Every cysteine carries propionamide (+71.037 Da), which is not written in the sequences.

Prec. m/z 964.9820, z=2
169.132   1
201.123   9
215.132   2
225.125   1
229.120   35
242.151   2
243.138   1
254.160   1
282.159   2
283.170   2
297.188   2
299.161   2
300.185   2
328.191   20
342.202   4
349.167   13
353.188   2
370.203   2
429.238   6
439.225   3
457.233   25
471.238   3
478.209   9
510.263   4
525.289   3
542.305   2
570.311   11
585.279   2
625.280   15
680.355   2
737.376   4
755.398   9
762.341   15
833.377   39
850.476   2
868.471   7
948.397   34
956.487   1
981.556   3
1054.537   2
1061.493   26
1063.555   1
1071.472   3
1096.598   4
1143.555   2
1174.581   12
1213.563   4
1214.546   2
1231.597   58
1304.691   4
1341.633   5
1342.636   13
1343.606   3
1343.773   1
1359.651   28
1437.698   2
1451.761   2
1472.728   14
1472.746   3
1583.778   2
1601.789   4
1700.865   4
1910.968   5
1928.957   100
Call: DLVELQGLIDAHFECR (0.99)
Mods: only the fixed ones
Formula: C84H133N23O27S
Theoretical neutral mass: 1927.9462 Da
Error: +1.7 ppm
Matched intensity: 91%
Cleavages seen: 13 of 15
Species: Dicentrarchus labrax
Precursor neutral mass: 1927.949 Da
Residues whose order the peaks leave open: D1-L2, C15-R16
Fragment assignments:
y2	349.167
y3	478.209
y4	625.280
y5	762.341
y6	833.377
y7	948.397
y8	1061.493
y9	1174.581
y10	1231.597
y11	1359.651
y12	1472.728
y13	1601.789
y14	1700.865
b2	229.120
b3	328.191
b4	457.233
b5	570.311
b7	755.398
b8	868.471
b9	981.556
b10	1096.598
b12	1304.691
b13	1451.761
y10-H2O	1213.563
y10-NH3	1214.546
y11-H2O	1341.633
y11-NH3	1342.636
y13-H2O	1583.778
b4-H2O	439.225
b6-H2O	680.355
b7-H2O	737.376
b8-H2O	850.476
a2	201.123
a4	429.238
precursor-NH3(2+)	956.487
precursor	1928.957
EL-H2O internal	225.125
LQ internal	242.151
EL internal	243.138
LVE internal	342.202

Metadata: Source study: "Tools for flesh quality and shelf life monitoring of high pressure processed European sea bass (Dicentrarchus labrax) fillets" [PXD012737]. organism=Dicentrarchus labrax. Recorded for this sample: run type: pooled QC. Digestion: trypsin. Data acquired on TripleTOF 5600.